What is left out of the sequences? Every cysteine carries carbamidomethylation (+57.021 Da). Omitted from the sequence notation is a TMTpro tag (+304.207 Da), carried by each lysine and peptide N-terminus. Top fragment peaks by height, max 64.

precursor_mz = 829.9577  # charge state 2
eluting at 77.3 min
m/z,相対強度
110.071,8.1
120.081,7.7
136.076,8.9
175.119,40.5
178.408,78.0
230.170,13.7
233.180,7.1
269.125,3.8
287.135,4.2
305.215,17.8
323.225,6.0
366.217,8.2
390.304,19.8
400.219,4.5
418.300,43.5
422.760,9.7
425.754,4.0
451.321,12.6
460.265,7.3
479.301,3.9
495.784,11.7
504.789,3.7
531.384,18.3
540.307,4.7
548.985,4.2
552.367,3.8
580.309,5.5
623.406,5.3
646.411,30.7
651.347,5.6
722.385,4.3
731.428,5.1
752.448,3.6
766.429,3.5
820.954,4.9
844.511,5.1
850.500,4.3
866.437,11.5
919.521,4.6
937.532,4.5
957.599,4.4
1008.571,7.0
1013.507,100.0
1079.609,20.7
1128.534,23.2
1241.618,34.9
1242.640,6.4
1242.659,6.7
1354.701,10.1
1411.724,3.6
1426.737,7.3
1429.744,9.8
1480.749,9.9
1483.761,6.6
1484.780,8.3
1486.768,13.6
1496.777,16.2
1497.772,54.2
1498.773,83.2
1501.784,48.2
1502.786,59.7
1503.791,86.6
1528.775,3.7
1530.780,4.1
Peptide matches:
  LIDFGSAAYLER (confidence 99%)
Theoretical neutral mass: 1657.9000 Da | Mass error: +0.5 ppm | Explained intensity: 39% | Bond coverage: 9 of 11 | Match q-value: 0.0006 | Taxon: Homo sapiens | Stretches of unproven order: Y9-E11
Annotation:
1013.507 y9
418.300 b1
175.119 y1
1241.618 y11
646.411 b3
1128.534 y10
1079.609 b8
390.304 a1
531.384 b2
305.215 cleaved tag
866.437 y8
136.076 Y immonium
120.081 F immonium
1008.571 b7
651.347 y5
580.309 y4
820.954 prec-H2O^2
919.521 b6-H2O
937.532 b6
400.219 y3-NH3
850.500 b5
722.385 y6
287.135 y2-NH3

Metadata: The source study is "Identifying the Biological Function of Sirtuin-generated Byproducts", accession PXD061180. The biological source of the sample is Homo sapiens. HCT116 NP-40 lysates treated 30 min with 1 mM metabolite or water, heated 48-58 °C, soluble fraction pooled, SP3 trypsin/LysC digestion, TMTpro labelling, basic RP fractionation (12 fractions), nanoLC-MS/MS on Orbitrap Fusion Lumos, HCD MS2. Sample conditions: strain: HCT116; material: cell lysate; extract: soluble fraction after 48-58 °C heat gradient; multiplexed treatments: water control, O-acetyl-ADP-ribose, ADP-ribose, nicotinamide, NAD, AMP (1 mM each). The protein sample was treated with trypsin for digestion. Precursors were fragmented using HCD; instrument: Orbitrap Fusion Lumos.